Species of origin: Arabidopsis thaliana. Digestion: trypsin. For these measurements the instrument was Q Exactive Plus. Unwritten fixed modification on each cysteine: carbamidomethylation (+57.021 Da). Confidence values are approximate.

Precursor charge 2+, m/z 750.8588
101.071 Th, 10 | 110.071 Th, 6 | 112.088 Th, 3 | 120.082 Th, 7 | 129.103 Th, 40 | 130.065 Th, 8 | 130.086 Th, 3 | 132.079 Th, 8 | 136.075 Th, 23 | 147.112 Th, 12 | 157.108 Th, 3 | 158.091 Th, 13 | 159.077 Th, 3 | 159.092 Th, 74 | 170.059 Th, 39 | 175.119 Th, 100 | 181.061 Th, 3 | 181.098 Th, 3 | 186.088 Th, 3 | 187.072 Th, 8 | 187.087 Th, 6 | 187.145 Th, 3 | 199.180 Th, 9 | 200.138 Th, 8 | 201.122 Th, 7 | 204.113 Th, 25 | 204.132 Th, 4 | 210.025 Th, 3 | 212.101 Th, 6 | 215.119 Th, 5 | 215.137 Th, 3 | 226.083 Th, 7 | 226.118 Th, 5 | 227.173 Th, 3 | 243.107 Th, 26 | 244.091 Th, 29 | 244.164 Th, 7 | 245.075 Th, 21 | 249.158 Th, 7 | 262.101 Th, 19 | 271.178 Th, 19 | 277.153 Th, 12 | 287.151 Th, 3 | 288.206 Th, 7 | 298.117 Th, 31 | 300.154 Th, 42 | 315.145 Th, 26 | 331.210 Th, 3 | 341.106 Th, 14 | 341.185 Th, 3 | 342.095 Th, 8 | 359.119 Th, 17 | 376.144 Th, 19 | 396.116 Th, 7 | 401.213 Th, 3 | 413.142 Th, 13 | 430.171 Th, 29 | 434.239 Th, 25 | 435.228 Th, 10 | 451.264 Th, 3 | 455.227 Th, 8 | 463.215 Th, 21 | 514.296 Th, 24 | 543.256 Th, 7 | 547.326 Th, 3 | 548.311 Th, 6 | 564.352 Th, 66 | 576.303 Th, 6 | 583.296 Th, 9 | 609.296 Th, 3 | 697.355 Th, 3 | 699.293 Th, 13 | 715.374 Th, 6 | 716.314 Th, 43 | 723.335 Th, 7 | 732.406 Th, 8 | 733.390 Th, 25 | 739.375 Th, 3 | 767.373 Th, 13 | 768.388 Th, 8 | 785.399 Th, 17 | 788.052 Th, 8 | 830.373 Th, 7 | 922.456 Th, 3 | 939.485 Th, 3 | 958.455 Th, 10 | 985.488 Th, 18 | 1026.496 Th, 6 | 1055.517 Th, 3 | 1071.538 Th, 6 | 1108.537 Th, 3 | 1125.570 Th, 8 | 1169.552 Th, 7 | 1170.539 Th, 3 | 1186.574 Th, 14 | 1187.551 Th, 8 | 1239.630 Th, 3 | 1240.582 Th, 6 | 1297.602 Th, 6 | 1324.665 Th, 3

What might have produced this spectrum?
1. WQDIKNPGSVNQD	99%

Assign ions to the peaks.
  101.07 imm Q
  159.09 imm W
  244.09 y2-H2O+
  245.08 y2-NH3+
  262.10 y2+
  287.15 a2+
  298.12 b2-NH3+
  315.15 b2+
  341.19 PGSV internal
  359.12 y3-NH3+
  376.14 y3+
  413.14 b3-NH3+
  430.17 b3+
  455.23 PGSVN internal
  543.26 b4+
  699.29 y7-NH3+
  716.31 y7+
  767.37 b6-H2O+
  785.40 b6+
  830.37 y8+
  922.46 b8-NH3+
  939.49 b8+
  958.46 y9+
  1026.50 b9+
  1071.54 y10+
  1108.54 b10-NH3+
  1125.57 b10+
  1169.55 y11-NH3+
  1186.57 y11+
  1239.63 b11+
  1297.60 y12-NH3+

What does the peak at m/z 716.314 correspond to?
The ion y7+ gives the peak at m/z 716.314; it corresponds to the last 7 residues (PGSVNQD), charge 1+.